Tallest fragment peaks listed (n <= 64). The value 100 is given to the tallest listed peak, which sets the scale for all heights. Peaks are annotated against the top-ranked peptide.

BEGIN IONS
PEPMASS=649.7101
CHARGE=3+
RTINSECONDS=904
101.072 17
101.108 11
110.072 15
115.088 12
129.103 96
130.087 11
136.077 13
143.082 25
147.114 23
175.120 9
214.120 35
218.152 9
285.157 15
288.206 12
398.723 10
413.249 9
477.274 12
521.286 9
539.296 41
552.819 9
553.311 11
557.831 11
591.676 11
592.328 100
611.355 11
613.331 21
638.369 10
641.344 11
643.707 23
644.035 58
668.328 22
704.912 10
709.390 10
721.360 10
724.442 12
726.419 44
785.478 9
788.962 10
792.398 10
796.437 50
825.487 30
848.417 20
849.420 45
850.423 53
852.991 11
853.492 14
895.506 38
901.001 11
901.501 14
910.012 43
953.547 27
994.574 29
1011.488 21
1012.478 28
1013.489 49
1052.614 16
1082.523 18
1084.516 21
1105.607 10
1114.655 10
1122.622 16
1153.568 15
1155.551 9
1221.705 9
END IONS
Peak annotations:
y1	147.114
y5	539.296
y7	796.437
y7++	398.723
y8	895.506
y9	994.574
y11	1221.705
y11++	611.355
y13++	724.442
y14++	788.962
y15++	852.991
y16++	910.012
b5	613.331
b6	726.419
b7	825.487
b7++	413.249
b8	953.547
b8++	477.274
b9	1052.614
b12++	704.912
b16++	901.001
y1-H2O	129.103
y1-NH3	130.087
y5-H2O	521.286
y10-NH3	1105.607
y10-H2O++	552.819
y10-NH3++	553.311
y16-NH3++	901.501
b6-NH3	709.390
a1	101.108
precursor-H2O+++	643.707
precursor-NH3+++	644.035
imm(Q)	101.072
imm(H)	110.072
y15++ M+1	853.492
ID: KNQELLVQVVKEPTGHK
Est. probability: 99%
Molecular formula: C86H147N25O26
Mass error: +7.0 ppm
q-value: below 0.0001
Precursor neutral mass: 1946.108 Da
Order not fixed by the main ion series: K11-E12, P13-H16
Probable second peptide in the scan: AAAAYGASEISER (2+), giving b2 143.082, y1 175.120, b3 214.120, b4 285.157, y8 848.417, y10 1082.523

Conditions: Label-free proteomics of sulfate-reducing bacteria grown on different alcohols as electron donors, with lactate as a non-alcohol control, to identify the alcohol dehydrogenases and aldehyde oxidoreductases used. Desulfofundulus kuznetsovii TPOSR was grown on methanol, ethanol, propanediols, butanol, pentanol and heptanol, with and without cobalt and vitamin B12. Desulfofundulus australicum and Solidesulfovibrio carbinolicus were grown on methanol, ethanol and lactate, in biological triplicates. The protein sample was treated with trypsin for digestion. Recorded with HCD fragmentation (instrument: Orbitrap Exploris 480).